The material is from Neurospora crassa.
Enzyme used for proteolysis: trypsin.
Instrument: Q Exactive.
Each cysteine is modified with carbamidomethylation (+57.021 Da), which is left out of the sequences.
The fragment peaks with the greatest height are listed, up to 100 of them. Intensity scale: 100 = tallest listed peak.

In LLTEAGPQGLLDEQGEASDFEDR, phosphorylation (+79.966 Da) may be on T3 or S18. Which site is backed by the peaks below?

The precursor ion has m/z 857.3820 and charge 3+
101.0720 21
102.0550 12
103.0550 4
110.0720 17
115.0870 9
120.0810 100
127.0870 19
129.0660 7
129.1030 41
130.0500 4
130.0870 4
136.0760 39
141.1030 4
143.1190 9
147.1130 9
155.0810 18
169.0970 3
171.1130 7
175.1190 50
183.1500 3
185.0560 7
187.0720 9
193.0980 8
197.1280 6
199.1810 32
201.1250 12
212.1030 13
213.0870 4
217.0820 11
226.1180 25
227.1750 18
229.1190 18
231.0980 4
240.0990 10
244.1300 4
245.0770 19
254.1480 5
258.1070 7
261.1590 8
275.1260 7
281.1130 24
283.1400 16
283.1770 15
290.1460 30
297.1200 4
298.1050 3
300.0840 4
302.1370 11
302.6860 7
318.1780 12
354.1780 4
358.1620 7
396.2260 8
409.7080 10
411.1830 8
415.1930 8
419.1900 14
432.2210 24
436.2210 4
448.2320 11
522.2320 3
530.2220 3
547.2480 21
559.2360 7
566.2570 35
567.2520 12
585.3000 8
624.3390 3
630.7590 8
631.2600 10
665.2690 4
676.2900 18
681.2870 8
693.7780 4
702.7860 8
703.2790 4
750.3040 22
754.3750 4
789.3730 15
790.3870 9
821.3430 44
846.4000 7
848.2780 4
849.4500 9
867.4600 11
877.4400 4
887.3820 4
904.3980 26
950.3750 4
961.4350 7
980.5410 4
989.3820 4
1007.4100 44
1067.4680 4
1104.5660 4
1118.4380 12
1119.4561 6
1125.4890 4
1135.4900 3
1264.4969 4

LLTEAGPQGLLDEQGEAS(+79.97)DFEDR, modified at S18. The observation of y6 at 848.2780, b9 at 867.4600 and b10 at 980.5410 is consistent with S18 and inconsistent with T3.

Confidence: 0.99
Fragment matches:
175.1190  y1
290.1460  y2
419.1900  y3
566.2570  y4
681.2870  y5
848.2780  y6
227.1750  b2
867.4600  b9
980.5410  b10
750.3040  y6-H3PO4
821.3430  y7-H3PO4
950.3750  y8-H3PO4
1007.4100  y9-H3PO4
1264.4969  y11-H3PO4
849.4500  b9-H2O
199.1810  a2
226.1180  AGP internal
240.0990  EAG-H2O internal
258.1070  EAG internal
283.1400  GPQ internal
302.1370  TEA internal
354.1780  AGPQ internal
358.1620  LDE internal
396.2260  PQGL internal
624.3390  PQGLLD internal
101.0720  Q immonium
102.0550  E immonium
120.0810  F immonium